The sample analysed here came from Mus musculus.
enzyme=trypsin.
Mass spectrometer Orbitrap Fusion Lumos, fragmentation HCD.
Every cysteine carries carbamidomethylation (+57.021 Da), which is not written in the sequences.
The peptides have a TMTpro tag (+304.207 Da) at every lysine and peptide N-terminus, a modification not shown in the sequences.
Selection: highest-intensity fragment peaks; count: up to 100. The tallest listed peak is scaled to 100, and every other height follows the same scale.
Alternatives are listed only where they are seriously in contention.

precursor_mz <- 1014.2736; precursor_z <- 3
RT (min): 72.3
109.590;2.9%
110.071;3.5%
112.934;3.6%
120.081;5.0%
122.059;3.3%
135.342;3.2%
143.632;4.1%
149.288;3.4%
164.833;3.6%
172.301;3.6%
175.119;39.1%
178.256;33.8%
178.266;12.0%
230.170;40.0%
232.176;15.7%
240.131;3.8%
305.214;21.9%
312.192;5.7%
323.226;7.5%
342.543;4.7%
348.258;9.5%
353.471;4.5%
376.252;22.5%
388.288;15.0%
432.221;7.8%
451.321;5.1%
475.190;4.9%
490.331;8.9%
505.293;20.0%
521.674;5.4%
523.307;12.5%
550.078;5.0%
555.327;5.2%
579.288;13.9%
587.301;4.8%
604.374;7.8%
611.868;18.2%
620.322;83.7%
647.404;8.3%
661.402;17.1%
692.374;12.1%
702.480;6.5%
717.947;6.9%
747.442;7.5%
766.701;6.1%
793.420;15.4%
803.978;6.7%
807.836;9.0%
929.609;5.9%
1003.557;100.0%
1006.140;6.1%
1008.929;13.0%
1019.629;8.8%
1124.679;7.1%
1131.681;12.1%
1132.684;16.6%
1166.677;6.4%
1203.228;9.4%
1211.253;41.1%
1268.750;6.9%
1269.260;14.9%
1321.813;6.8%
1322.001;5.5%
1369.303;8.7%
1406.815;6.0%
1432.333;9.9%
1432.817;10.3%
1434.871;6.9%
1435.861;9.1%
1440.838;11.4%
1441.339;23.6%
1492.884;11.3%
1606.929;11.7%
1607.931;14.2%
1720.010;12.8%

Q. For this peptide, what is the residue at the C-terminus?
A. R, arginine.

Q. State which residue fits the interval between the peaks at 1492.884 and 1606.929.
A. gap=114.045; residue=asparagine (N); residue mass=114.043

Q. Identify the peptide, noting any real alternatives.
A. AEN[Deamidated]GKLVINGKPITIFQER
Probability: 99%

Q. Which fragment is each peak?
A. 120.081 imm F | 175.119 y1 | 305.214 cleaved tag | 312.192 internal PIT | 348.258 a1 | 376.252 b1 | 432.221 y3 | 490.331 internal GK | 505.293 b2 | 555.327 b5(2+) | 579.288 y4 | 604.374 internal NGK | 611.868 b6(2+) | 620.322 b3 | 661.402 b7(2+) | 692.374 y5 | 702.480 internal GKLV | 717.947 b8(2+) | 793.420 y6 | 807.836 y16(3+) | 1003.557 y8 | 1019.629 b11(2+) | 1211.253 y16(2+) | 1268.750 y17(2+) | 1269.260 y17(2+) isotope | 1434.871 b8 | 1435.861 y9 | 1492.884 y10 | 1606.929 y11 | 1607.931 y11 isotope | 1720.010 y12